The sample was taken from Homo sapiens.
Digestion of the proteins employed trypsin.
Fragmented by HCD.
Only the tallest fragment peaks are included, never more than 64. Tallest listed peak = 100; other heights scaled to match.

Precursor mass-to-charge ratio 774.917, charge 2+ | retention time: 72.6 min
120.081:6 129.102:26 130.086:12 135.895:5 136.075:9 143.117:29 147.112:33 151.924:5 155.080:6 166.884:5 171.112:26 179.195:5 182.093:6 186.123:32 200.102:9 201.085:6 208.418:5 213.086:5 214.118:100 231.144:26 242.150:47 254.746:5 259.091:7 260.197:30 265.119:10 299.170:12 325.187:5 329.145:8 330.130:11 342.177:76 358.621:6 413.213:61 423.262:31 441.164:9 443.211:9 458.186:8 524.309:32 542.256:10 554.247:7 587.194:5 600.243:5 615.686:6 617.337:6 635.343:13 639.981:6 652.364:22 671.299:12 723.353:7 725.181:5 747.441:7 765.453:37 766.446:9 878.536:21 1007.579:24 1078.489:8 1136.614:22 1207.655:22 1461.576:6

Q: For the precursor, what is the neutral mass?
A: 1547.819 Da, obtained as 2 × (m/z − 1.00728).

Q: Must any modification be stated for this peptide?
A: Yes, it has carbamylation on the N-terminus.

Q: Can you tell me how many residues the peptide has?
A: 13 residues long.

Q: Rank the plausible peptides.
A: [+43.0058]-GIQAEEILQTYLK (prob. 0.99)

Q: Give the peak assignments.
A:
y1-18	129.10
y1-17	130.09
immonium Y	136.08
y1	147.11
a2	186.12
int. QA	200.10
int. AE	201.09
b2	214.12
int. IQ	242.15
int. EE	259.09
y2	260.20
int. TY	265.12
int. QAE	329.15
int. AEE	330.13
b3	342.18
b4	413.21
y3	423.26
int. AEEI	443.21
int. QAEE	458.19
y4	524.31
b5	542.26
y5-17	635.34
y5	652.36
b6	671.30
y6-18	747.44
y6	765.45
y7	878.54
y8	1007.58
y9	1136.61
y10	1207.66

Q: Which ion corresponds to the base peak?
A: The ion at m/z 214.118 is b2, corresponding to the first 2 residues (GI), charge 1+.

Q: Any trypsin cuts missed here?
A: No.

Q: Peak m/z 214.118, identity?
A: m/z 214.118 is b2: the first 2 residues (GI), charge 1+.